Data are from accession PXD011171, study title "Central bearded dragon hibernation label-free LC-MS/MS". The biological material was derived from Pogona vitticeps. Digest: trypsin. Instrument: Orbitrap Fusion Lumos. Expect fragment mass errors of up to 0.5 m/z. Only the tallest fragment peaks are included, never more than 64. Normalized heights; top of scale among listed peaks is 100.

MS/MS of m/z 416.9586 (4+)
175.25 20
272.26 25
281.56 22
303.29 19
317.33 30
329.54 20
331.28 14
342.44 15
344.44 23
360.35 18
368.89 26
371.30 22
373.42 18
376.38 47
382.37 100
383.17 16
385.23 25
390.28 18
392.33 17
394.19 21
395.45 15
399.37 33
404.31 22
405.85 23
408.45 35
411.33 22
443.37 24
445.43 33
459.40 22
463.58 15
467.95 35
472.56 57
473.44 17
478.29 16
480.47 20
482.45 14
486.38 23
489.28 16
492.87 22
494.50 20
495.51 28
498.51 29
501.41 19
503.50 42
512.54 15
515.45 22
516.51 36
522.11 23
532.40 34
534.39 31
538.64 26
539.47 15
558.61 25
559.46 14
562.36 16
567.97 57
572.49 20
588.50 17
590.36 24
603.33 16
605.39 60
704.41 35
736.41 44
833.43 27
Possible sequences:
1) TARNFNQPMC(+57.02)KAAR (0.99)
Formula: C68H113N25O20S2
Theoretical neutral mass: 1663.8035 Da
Error: +1.1 ppm
Backbone bonds with an ion: 9 of 13
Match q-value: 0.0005
Organism: Pogona vitticeps
Order not fixed by the main ion series: T1-N4
Fragment assignments:
175.25,y1
317.33,y3
445.43,y4
605.39,y5
736.41,y6
368.89,y6++
833.43,y7
443.37,b4
590.36,b5
704.41,b6
562.36,a5